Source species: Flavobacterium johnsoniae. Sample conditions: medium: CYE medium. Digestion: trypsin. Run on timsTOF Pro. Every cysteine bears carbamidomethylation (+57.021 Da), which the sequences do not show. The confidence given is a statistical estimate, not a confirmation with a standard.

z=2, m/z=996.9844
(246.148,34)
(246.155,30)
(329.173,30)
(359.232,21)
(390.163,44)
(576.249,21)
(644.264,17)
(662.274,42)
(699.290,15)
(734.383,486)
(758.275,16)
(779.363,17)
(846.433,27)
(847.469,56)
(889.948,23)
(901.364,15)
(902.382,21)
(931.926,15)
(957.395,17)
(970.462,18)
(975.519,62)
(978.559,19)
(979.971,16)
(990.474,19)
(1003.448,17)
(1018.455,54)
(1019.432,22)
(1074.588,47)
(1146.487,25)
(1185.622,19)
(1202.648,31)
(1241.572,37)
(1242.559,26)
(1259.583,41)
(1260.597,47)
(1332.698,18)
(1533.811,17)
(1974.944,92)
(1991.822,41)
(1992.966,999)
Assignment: SQSSANSEQVQLPYDLAR - high, 90%
PTMs: none
Monoisotopic mass: 1991.9548 Da
Bonds covered: 8 of 17
Taxon: Flavobacterium johnsoniae
Observed mass: 1991.954 Da
Matched peaks: 246.155 y2, 734.383 y6, 847.469 y7, 975.519 y8, 1074.588 y9, 1202.648 y10, 390.163 b4, 662.274 b7, 1018.455 b10, 1146.487 b11, 1259.583 b12, 1185.622 y10-NH3, 644.264 b7-H2O, 901.364 b9-H2O, 1241.572 b12-H2O, 1242.559 b12-NH3, 1992.966 parent, 1260.597 b12 13C